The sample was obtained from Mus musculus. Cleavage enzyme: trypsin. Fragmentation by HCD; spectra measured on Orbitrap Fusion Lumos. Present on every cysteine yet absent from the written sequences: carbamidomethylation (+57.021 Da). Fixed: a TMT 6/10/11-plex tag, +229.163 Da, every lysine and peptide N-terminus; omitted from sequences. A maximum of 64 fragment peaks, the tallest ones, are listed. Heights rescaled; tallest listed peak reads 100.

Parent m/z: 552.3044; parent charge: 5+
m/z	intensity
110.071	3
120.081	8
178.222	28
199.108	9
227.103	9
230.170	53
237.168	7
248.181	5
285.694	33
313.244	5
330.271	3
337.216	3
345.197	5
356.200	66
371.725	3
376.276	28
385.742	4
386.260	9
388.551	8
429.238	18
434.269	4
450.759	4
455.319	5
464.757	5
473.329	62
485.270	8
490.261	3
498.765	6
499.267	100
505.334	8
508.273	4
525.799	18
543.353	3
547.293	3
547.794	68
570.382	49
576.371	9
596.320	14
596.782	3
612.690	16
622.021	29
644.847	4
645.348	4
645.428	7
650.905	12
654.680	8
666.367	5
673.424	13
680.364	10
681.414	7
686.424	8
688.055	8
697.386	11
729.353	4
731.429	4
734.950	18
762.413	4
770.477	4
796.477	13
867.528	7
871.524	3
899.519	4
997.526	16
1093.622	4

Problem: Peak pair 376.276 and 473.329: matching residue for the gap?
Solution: For a gap of 97.053, the match is proline (P), with residue mass 97.053.

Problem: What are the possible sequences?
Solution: DQLRDAS(ph)PPPAFKPEPPK
Conf.: 99%
Runners-up: none

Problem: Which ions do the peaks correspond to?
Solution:
499.267: b7-H3PO4^2+
547.794: b8-H3PO4^2+
473.329: y2
230.170: cleaved tag
570.382: y3
285.694: y3^2+
376.276: y1
429.238: b5^2+
734.950: y9^2+
997.526: b7-H3PO4
596.320: b9-H3PO4^2+
796.477: y5
673.424: internal-PAFK
650.905: y7^2+
680.364: b11-H3PO4^2+
199.108: internal-PE-CO
227.103: internal-PE
576.371: internal-AFK
654.680: b13^3+
686.424: y8^2+
120.081: immonium F
505.334: internal-FK
867.528: internal-PPPAFK
237.168: y2^2+
681.414: y4-H2O
345.197: b1
455.319: y2-H2O
464.757: b6^2+
645.348: b10-H3PO4^2+ isotope
731.429: internal-FKPE
434.269: y7^3+
899.519: internal-PAFKPE
762.413: y16^3+
729.353: b11^2+
644.847: b10-H3PO4^2+
770.477: internal-PPAFK
371.725: b4^2+
596.782: b8^2+

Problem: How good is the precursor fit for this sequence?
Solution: We calculate m/z 552.3047, so the error is -0.5 ppm.

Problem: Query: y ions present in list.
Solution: y1, y2, y3, y5, y7, y8, y9 and y16.

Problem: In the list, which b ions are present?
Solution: b1, b4, b5, b6, b8, b11 and b13.

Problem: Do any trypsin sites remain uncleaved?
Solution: After R4; 1 in total.